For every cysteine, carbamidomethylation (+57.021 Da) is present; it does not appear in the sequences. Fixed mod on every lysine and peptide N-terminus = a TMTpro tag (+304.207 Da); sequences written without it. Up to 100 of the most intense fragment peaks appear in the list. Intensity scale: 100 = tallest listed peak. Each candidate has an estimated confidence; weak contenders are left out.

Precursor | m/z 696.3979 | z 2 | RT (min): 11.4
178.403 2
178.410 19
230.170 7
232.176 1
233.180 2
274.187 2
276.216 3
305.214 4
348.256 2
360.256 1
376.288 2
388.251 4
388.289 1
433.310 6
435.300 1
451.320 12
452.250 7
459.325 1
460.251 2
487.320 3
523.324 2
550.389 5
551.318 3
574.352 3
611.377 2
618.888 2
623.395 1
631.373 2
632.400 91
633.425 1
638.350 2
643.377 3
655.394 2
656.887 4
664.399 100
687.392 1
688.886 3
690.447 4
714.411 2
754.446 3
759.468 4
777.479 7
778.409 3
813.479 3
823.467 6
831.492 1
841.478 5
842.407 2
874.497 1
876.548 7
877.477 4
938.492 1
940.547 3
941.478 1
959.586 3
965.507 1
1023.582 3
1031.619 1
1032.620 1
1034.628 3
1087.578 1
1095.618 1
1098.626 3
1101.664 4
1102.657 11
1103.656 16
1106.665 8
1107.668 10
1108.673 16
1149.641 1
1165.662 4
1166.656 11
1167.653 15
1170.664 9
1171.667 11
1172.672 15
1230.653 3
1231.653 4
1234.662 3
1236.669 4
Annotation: y1 +K = 451.320; y2 +V = 550.389; y4 +GM[Oxidation] = 754.446; y5 +S = 841.478; y6 +V = 940.547; b1 +M[Oxidation] = 452.250; b2 +V = 551.318; b3 +S = 638.350; b5 +GM[Oxidation] = 842.407; b6 +V = 941.478; y1-H2O = 433.310; y3-CH4SO = 633.425; y4-CH4SO = 690.447; y5-CH4SO = 777.479; y5-H2O = 823.467; y6-CH4SO = 876.548; b2-CH4SO = 487.320; b3-CH4SO = 574.352; b4-CH4SO = 631.373; b5-CH4SO = 778.409; b6-CH4SO = 877.477; a2 = 523.324; p-CH4SO++ = 664.399; p-H2O++ = 687.392; whole tag = 305.214
Candidate: M[Oxidation]VSGM[Oxidation]VK
Reliability: highly likely
Modifications: oxidation on M1 and oxidation on M5; Monoisotopic mass: 1390.7809 Da; Precursor mass error: +0.2 ppm; Bond coverage: 5 of 6; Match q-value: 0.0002; From protein: Lysine--tRNA ligase (KARS1, Q15046); Taxon: Homo sapiens; Measured neutral mass: 1390.781 Da

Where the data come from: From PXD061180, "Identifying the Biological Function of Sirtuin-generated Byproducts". Sample origin: Homo sapiens. Recorded for this sample: strain: HCT116; material: cell lysate; extract: soluble fraction after 48-58 °C heat gradient; multiplexed treatments: water control, O-acetyl-ADP-ribose, ADP-ribose, nicotinamide, NAD, AMP (1 mM each). The protease used was trypsin. Setup: Orbitrap Fusion Lumos, HCD.